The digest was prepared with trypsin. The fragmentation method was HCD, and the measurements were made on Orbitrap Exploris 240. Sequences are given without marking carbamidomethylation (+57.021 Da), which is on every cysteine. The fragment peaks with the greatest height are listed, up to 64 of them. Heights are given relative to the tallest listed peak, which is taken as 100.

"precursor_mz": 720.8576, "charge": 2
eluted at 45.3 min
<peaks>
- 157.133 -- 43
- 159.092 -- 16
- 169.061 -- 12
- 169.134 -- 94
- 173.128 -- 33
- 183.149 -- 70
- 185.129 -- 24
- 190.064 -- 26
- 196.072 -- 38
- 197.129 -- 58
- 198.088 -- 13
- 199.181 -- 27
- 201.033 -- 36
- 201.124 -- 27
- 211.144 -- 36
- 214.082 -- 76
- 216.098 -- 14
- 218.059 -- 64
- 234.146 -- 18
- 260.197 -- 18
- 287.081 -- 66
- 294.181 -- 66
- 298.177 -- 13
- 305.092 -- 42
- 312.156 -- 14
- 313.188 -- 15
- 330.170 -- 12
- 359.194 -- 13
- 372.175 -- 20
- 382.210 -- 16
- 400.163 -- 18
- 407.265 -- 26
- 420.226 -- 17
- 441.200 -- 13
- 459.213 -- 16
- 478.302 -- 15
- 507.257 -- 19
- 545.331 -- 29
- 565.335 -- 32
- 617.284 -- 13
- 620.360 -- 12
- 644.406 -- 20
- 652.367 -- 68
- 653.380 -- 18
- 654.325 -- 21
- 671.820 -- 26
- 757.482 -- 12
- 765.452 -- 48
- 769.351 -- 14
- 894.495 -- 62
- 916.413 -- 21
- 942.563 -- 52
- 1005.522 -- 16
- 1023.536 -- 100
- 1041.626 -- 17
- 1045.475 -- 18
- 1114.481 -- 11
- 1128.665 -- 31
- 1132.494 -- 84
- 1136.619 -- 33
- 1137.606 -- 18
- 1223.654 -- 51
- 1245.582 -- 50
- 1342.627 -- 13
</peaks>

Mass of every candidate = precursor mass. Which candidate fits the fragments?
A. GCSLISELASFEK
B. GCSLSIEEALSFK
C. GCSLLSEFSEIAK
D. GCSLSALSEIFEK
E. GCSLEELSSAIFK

The answer is E, GCSLEELSSAIFK. The b and y ions that match come to 5 for A, 7 for B, 5 for C, 5 for D and 12 for E.

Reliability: very strong, 99%
Peak identities:
m/z 190.064: a2
m/z 218.059: b2
m/z 287.081: b3-H2O
m/z 294.181: y2
m/z 305.092: b3
m/z 359.194: internal LSSA
m/z 372.175: internal LEE
m/z 400.163: b4-H2O
m/z 407.265: y3
m/z 478.302: y4
m/z 565.335: y5
m/z 652.367: y6
m/z 765.452: y7
m/z 894.495: y8
m/z 1005.522: y9-H2O
m/z 1023.536: y9
m/z 1136.619: y10
m/z 1223.654: y11